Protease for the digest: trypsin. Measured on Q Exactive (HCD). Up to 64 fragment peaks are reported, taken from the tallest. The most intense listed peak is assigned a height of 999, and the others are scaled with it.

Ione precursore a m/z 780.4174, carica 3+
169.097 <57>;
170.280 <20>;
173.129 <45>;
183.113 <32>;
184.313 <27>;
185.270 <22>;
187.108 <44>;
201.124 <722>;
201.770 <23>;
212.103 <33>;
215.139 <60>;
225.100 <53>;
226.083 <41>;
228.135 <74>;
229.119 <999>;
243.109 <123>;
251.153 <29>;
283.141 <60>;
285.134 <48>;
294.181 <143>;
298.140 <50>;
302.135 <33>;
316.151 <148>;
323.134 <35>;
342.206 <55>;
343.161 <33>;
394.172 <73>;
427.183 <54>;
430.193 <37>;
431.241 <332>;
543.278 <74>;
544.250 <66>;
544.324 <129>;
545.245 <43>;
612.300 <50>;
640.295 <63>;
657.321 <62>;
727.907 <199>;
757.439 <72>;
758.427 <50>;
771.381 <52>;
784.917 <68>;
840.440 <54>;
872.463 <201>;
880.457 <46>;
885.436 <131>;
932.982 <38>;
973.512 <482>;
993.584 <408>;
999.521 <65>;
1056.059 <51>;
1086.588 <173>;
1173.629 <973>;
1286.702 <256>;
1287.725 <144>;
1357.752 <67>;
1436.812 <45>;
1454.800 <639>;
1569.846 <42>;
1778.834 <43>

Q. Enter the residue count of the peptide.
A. Residues: 21.

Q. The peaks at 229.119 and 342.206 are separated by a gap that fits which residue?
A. Gap 113.087: leucine or isoleucine (L/I), residue mass 113.084.

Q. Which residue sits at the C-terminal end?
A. Lysine, written K.

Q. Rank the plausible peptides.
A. VELSDVQNPAISITDNVLHFK, high, 99%

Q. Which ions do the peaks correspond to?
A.
169.097,internal PA
201.124,a2
212.103,internal NP
215.139,internal IT
228.135,internal VQ
229.119,b2
243.109,internal QN
283.141,internal NPA
285.134,internal HF
294.181,y2
298.140,internal LSD-H2O
302.135,internal SDV
316.151,internal LSD
342.206,b3
343.161,internal DVQ
430.193,internal SDVQ
431.241,y3
544.324,y4
727.907,y13++
757.439,y6
771.381,b7
784.917,y14++
840.440,y15-NH3++
872.463,y7
885.436,b8
973.512,y8
999.521,y18++
1056.059,y19++
1086.588,y9
1173.629,y10
1286.702,y11
1357.752,y12
1454.800,y13

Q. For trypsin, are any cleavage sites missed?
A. There are none.

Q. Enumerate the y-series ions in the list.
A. y2, y3, y4, y6, y7, y8, y9, y10, y11, y12, y13, y14, y18 and y19.